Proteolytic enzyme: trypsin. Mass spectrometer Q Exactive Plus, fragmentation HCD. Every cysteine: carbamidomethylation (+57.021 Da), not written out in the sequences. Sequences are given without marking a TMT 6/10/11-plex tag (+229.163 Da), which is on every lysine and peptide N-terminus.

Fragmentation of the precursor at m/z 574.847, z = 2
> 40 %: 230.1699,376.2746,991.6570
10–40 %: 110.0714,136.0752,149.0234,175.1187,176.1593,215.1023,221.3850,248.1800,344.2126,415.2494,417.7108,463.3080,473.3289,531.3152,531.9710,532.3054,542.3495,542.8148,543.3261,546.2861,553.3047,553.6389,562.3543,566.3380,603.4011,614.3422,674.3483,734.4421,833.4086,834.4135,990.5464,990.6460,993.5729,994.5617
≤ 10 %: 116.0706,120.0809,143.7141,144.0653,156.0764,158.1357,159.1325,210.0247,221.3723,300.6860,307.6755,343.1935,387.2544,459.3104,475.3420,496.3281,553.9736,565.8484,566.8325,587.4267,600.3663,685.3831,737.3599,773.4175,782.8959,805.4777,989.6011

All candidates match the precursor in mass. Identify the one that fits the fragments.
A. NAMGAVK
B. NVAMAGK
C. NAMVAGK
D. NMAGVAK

Best fit: A

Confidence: very strong, 99%
Peak identities: 230.1699 -> intact tag, 344.2126 -> b_1, 376.2746 -> y_1, 387.2544 -> a_2, 415.2494 -> b_2, 475.3420 -> y_2, 546.2861 -> b_3, 566.3380 -> precursor-NH3^2, 603.4011 -> y_4, 674.3483 -> b_5, 734.4421 -> y_5, 773.4175 -> b_6, 805.4777 -> y_6